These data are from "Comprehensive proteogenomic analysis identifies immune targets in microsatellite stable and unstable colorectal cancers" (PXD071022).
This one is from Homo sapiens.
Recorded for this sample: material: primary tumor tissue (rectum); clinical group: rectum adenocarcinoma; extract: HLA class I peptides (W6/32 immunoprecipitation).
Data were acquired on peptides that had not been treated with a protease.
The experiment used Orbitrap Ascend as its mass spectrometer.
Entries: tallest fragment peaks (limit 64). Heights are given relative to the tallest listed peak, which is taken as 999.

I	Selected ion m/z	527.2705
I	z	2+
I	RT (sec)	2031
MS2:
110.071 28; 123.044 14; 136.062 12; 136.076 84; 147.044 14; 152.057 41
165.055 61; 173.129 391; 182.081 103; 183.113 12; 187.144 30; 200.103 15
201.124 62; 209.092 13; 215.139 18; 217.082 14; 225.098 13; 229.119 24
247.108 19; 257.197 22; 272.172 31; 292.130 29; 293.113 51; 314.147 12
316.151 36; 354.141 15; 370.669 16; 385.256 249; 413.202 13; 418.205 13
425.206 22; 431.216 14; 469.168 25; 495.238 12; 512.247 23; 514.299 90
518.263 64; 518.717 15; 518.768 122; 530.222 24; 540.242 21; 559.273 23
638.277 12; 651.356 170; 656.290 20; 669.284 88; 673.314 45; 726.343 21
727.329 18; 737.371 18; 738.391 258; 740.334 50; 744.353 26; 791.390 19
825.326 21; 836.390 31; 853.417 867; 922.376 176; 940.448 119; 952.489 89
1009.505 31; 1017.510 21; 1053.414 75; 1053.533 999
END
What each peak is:
- y(3), 385.256
- y(4), 514.299
- y(5), 651.356
- y(6), 738.391
- y(7), 853.417
- y(8), 952.489
- b(2), 201.124
- b(3), 316.151
- b(5), 540.242
- b(6), 669.284
- y(7)-NH3, 836.390
- y(7)-H2O^2+, 418.205
- b(2)-H2O, 183.113
- a(2), 173.129
- a(5), 512.247
- p-H2O^2+, 518.263
- p, 1053.533
- int. SH, 225.098
- int. SHE, 354.141
- int. DSHE, 469.168
- imm H, 110.071
Assignment: TVDSHEPRL [0.99]
Error: +1.3 ppm
Intensity explained: 70%
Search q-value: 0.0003
Likely co-fragmented peptide: LTDTQNAQY, charge 2, m/z 527.25; its peaks: y(1) 182.081, b(2) 215.139, b(4) 431.216, b(5) 559.273, b(6) 673.314, b(7) 744.353